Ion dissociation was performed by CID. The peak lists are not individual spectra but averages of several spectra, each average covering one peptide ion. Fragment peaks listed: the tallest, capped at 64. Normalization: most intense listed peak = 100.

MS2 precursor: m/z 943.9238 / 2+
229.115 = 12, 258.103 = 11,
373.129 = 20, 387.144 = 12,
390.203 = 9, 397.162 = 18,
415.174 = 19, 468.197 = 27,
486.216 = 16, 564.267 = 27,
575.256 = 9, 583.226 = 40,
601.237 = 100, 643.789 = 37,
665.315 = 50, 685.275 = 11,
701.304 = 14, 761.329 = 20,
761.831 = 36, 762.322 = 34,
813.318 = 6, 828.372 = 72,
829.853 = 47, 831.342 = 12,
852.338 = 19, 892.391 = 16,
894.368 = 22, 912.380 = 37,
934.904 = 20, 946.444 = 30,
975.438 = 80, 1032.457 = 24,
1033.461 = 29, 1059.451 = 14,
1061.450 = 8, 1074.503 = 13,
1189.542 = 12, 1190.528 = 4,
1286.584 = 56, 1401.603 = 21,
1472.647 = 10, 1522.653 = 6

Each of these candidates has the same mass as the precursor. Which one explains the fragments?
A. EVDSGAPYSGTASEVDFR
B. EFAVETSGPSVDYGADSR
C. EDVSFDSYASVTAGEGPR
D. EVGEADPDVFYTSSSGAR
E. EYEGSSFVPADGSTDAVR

Answer D: EVGEADPDVFYTSSSGAR. Matches among the b and y ions: 3 for A, 0 for B, 0 for C, 20 for D and 0 for E.

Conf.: firm
Fragment matches: {"y4": 390.203, "y6": 564.267, "y7": 665.315, "y8": 828.372, "y9": 975.438, "y10": 1074.503, "y11": 1189.542, "y12": 1286.584, "y12(2+)": 643.789, "y13": 1401.603, "y13(2+)": 701.304, "y14": 1472.647, "y16(2+)": 829.853, "b2": 229.115, "b4": 415.174, "b5": 486.216, "b6": 601.237, "b8": 813.318, "b9": 912.380, "b10": 1059.451, "b4-H2O": 397.162, "b5-H2O": 468.197, "b6-H2O": 583.226, "b9-H2O": 894.368, "parent-H2O(2+)": 934.904, "internal GEA": 258.103, "internal GEAD": 373.129, "y11 M+1": 1190.528}